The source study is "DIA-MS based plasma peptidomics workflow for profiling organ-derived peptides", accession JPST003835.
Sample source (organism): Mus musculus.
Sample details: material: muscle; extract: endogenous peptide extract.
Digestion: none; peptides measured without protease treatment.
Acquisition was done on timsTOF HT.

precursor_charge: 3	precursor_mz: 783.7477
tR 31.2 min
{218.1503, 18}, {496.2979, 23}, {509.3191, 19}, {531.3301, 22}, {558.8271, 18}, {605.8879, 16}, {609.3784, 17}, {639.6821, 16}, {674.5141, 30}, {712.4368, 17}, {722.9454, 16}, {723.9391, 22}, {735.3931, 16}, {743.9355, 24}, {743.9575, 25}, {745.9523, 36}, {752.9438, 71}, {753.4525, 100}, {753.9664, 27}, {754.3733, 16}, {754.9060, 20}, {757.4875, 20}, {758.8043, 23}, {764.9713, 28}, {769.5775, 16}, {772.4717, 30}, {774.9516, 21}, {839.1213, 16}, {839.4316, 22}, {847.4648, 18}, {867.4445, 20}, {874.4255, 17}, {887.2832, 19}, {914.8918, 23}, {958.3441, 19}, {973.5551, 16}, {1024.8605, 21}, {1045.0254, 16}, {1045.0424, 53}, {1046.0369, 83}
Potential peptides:
1. FLGDEETVRKAMEAVAAQGKAK	60%
Neutral mass: 2348.221 Da
Peak labels:
218.1503  y2
531.3301  y5
772.4717  y8
1045.0424  y20^2